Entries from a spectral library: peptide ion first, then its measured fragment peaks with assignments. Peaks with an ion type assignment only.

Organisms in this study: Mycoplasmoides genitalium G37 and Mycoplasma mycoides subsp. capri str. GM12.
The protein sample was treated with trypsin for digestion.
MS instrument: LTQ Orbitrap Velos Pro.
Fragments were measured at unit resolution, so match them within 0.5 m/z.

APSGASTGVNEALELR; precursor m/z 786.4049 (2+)
(384.17 : 12.71) b5
(417.17 : 12.55) y3
(554.17 : 14.82) b7-H2O
(601.34 : 19.70) y5
(728.43 : 17.60) b9
(730.43 : 13.53) y6
(751.26 : 14.87) y15 2+
(844.43 : 65.43) y7
(943.60 : 23.79) y8
(1000.60 : 100.00) y9
(1101.69 : 81.49) y10
(1155.61 : 12.90) b13
(1188.69 : 83.50) y11
(1316.61 : 21.19) y13
(1385.68 : 15.54) y14-H2O
(1403.86 : 37.04) y14
(1482.68 : 21.72) y15-H2O
(1500.85 : 95.80) y15
Certainty: 0.99